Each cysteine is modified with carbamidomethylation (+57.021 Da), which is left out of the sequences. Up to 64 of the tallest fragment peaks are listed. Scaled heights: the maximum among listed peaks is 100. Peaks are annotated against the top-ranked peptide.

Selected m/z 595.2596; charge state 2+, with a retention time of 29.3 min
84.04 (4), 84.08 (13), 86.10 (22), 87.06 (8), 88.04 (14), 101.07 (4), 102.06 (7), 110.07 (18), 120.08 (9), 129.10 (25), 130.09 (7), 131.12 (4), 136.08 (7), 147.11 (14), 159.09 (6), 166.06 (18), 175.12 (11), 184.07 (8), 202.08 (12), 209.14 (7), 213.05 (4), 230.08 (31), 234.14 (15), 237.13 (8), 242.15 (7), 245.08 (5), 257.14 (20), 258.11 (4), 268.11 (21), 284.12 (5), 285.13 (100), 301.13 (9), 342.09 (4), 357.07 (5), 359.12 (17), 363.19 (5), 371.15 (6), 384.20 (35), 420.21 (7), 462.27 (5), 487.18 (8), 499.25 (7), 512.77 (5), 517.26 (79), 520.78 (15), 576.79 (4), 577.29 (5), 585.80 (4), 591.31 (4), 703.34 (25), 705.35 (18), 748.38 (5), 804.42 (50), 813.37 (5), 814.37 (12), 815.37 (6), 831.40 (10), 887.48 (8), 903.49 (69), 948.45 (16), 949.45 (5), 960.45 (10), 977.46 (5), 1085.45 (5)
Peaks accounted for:
y1	147.11
y2	234.14
y4	420.21
y5	517.26
y6	703.34
y7	831.40
y8	960.45
b2	230.08
b3	359.12
b4	487.18
y1-H2O	129.10
y1-NH3	130.09
y5-H2O	499.25
y7-NH3	814.37
b2-NH3	213.05
b3-NH3	342.09
a1	87.06
a2	202.08
PGE internal	284.12
PGES internal	371.15
imm(E-H2O)	84.04
imm(K-NH3)	84.08
imm(D)	88.04
imm(Q)	101.07
imm(E)	102.06
imm(W)	159.09
Suggested sequence: NDEQWPGESK
Estimated confidence: near certain
Mods: none
Elemental formula: C50H72N14O20
Monoisotopic mass: 1188.5047 Da
Precursor mass error: -0.1 ppm
Share of listed intensity explained: 39%
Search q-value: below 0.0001
Neutral mass: 1188.505 Da
Stretches of unproven order: N1-D2, G7-E8
Likely co-fragmented peptide: FHVVNEVTSR (2+), giving y1 175.12, b2 285.13, b3 384.20, y4 462.27, y5 591.31, y6 705.35, y7 804.42, y8 903.49

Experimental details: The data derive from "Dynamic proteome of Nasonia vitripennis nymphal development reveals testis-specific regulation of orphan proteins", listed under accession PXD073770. Source organism: Nasonia vitripennis. The protease used was trypsin. The spectra were recorded on Q Exactive HF.